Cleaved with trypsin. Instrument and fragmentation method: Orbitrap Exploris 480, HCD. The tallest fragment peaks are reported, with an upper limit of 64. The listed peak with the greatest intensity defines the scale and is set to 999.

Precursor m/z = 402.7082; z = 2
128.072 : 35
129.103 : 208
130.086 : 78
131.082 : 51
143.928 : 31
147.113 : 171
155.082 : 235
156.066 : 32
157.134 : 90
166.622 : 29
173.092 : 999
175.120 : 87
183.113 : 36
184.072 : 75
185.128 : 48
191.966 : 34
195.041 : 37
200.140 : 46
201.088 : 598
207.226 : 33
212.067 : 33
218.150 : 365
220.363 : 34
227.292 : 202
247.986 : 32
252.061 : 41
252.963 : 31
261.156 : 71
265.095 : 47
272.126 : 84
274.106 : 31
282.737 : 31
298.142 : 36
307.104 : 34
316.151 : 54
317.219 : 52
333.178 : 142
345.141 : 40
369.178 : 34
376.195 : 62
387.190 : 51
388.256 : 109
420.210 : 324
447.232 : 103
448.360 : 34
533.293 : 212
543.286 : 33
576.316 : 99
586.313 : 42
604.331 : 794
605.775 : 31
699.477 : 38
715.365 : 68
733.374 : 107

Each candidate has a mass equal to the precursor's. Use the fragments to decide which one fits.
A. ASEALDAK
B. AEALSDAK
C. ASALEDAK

Answer: B

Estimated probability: 99%
Labelled peaks: 129.10 -> y1-H2O+, 130.09 -> y1-NH3+, 147.11 -> y1+, 157.13 -> int AL-CO, 173.09 -> a2+, 185.13 -> int AL, 200.14 -> y2-H2O+, 201.09 -> b2+, 218.15 -> y2+, 272.13 -> b3+, 274.11 -> int SDA, 316.15 -> y3-NH3+, 333.18 -> y3+, 387.19 -> int ALSD, 420.21 -> y4+, 533.29 -> y5+, 604.33 -> y6+, 715.37 -> y7-H2O+, 733.37 -> y7+